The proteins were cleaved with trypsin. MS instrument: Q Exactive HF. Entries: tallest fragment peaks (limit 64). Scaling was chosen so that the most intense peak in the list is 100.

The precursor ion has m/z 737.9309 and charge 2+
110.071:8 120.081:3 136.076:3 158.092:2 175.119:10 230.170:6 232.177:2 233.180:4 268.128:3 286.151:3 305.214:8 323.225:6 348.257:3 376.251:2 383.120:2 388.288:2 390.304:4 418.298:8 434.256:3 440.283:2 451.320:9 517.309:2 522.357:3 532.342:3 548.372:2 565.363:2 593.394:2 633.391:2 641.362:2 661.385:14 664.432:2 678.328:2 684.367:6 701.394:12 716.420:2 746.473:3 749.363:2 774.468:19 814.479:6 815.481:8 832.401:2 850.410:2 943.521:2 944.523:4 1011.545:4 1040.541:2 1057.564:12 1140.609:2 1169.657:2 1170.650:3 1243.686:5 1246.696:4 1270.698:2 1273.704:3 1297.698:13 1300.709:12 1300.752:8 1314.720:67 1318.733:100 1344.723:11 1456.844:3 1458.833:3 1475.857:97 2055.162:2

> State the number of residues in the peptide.
It has 10 residues.

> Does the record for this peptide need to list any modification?
Yes, it is modified: a TMTpro tag on the N-terminus.

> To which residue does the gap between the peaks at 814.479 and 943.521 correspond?
Spacing 129.042 -> glutamate (E), residue mass 129.043.

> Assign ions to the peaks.
175.12 -> y(1) +R, 517.31 -> y(4) +TLQ, 701.39 -> y(6) +PS, 814.48 -> y(7) +L, 943.52 -> y(8) +E, 1057.56 -> y(9) +N, 418.30 -> b(1) +[+304.2071]-L, 532.34 -> b(2) +N, 661.39 -> b(3) +E, 774.47 -> b(4) +L, 1300.75 -> b(9), 158.09 -> y(1)-17, 286.15 -> y(2)-17, 684.37 -> y(6)-17, 1040.54 -> y(9)-17, 390.30 -> a(1), 633.39 -> a(3), 746.47 -> a(4), 305.21 -> whole tag

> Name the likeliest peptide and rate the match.
[+304.2071]-LNELPSTLQR - very high

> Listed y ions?
y1, y4, y6, y7, y8 and y9.

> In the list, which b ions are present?
b1, b2, b3, b4 and b9.

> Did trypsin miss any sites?
Missed sites: 0.